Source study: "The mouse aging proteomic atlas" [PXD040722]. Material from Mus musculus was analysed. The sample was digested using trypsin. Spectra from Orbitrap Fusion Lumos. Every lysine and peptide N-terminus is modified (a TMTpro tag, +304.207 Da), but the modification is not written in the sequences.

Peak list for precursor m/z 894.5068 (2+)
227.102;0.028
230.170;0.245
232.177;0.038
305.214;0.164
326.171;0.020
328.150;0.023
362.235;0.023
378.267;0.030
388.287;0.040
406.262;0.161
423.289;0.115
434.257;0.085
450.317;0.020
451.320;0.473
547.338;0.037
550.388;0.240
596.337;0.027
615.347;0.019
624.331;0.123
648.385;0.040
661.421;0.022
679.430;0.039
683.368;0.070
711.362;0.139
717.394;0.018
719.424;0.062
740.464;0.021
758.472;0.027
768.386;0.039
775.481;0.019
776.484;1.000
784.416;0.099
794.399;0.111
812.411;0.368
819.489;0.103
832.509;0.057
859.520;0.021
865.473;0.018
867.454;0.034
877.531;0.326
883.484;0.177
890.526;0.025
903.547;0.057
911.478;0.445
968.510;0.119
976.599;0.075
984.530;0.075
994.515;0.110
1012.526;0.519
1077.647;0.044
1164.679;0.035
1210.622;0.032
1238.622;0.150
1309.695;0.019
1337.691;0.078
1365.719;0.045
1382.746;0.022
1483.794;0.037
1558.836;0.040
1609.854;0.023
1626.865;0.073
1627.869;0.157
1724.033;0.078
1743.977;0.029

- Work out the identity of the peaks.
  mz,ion
451.320,y1
550.388,y2
679.430,y3
776.484,y4
877.531,y5
976.599,y6
1077.647,y7
1164.679,y8
1382.746,y9
406.262,b1
624.331,b2
711.362,b3
812.411,b4
911.478,b5
1012.526,b6
1238.622,b8
1337.691,b9
661.421,y3-H2O
758.472,y4-H2O
859.520,y5-H2O
1365.719,y9-NH3
794.399,b4-H2O
994.515,b6-H2O
378.267,a1
596.337,a2
683.368,a3
784.416,a4
883.484,a5
984.530,a6
1210.622,a8
1309.695,a9
227.102,internal PE
326.171,internal PEV
328.150,internal TPE
305.214,cleaved tag

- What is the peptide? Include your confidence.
  TW[Dioxidation]STVTPEVK
Confidence: 90%